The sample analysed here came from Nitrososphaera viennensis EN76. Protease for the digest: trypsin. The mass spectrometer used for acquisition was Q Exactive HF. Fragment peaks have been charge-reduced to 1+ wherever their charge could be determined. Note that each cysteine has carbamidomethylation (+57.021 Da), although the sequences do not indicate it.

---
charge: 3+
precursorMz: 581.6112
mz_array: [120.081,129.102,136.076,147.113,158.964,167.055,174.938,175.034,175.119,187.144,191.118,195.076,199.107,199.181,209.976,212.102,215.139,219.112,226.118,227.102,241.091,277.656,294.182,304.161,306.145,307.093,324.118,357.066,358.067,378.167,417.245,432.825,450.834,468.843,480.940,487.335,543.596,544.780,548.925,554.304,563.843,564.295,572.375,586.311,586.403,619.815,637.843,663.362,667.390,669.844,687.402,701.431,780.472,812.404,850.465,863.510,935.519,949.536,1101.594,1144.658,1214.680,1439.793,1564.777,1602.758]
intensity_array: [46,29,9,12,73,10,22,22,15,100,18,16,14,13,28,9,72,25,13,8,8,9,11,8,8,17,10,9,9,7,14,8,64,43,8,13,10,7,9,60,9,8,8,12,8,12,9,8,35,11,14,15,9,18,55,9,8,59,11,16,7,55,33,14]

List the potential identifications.
* NPEM[Oxidation]QAEM[Oxidation]ILHIER	0.99

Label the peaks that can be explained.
[(175.119, "y1"), (195.076, "b2-NH3"), (212.102, "b2"), (277.656, "y4^2"), (304.161, "y2"), (324.118, "b3-NH3"), (417.245, "y3"), (543.596, "y13^3"), (554.304, "y4"), (564.295, "y9^2"), (619.815, "y10-NH3^2"), (667.390, "y5"), (780.472, "y6"), (863.510, "y7-CH4SO"), (1564.777, "y13-CH4SO")]